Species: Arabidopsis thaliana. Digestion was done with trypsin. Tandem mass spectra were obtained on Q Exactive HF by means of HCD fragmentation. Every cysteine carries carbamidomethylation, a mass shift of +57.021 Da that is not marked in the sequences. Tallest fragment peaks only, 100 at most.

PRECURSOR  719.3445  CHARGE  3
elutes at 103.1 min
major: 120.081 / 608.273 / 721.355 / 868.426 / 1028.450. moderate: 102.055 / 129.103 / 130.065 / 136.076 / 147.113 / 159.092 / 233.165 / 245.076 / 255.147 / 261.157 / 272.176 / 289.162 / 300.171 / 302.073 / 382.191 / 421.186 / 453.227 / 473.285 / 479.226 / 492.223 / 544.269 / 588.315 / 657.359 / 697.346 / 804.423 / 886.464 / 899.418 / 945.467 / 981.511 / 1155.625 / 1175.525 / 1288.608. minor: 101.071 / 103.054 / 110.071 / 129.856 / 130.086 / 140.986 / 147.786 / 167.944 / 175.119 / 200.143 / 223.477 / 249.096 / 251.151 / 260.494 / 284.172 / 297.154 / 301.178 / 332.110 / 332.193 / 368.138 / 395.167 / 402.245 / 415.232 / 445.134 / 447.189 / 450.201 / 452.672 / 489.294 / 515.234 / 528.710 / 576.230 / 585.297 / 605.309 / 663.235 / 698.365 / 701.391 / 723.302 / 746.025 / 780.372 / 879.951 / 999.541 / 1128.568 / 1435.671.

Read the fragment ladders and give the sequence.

Precursor at m/z 719.3445 and 3+, hence neutral mass 2155.012 Da.

y series from the C-terminal end, starting value H2O + H+ (19.018):
y1 147.113: +128.095 = K
y2 261.157: +114.044 = N
y3 332.193: +71.036 = A
y4 479.226: +147.033 = M(+15.99)
y5 608.273: +129.047 = E
y6 721.355: +113.082 = L/I
y7 868.426: +147.071 = F
y8 981.511: +113.085 = L/I
y9 1128.568: +147.057 = F
Between the last y ion and the whole peptide (MH+): 1027.45 = a gap (residues unknown)

Series: b; read from: N-terminus; start: a proton (1.007):
b2 251.151: +250.144 = a gap, perhaps H + L/I
b3 382.191: +131.040 = M
b4 453.227: +71.036 = A
b6 697.346: +244.119 = a gap, perhaps F + P, or L/I + M
b8 899.418: +202.072 = a gap, perhaps A + M, or D + S
b9 1028.450: +129.032 = E
b10 1175.525: +147.075 = F
b11 1288.608: +113.083 = L/I
b12 1435.671: +147.063 = F

Result: {250.144}MA{244.119}{202.072}EFLFLEM[+15.9949]ANK, incomplete where a mass is shown. Read L as L or I.

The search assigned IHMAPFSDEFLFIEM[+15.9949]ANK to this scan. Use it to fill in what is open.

IH weighs 250.143, for the gap of 250.144.
PF weighs 244.121, for the gap of 244.119.
SD weighs 202.059, for the gap of 202.072.
Peptide mass: 2155.012 Da (calculated).

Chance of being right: 0.99
Peak annotations: 102.06: Imm-E | 110.07: Imm-H | 120.08: Imm-F | 129.10: y1-H2O | 130.09: y1-NH3 | 147.11: y1 | 245.08: internal DE | 251.15: b2 | 261.16: y2 | 332.11: internal SDE | 332.19: y3 | 382.19: b3 | 415.23: y4-CH4SO | 447.19: internal PFSD | 450.20: b8(2+) | 453.23: b4 | 479.23: y4 | 544.27: y5-CH4SO | 576.23: internal PFSDE | 608.27: y5 | 657.36: y6-CH4SO | 697.35: b6 | 721.36: y6 | 723.30: internal PFSDEF | 804.42: y7-CH4SO | 868.43: y7 | 899.42: b8 | 981.51: y8 | 1028.45: b9 | 1128.57: y9 | 1175.53: b10 | 1288.61: b11 | 1435.67: b12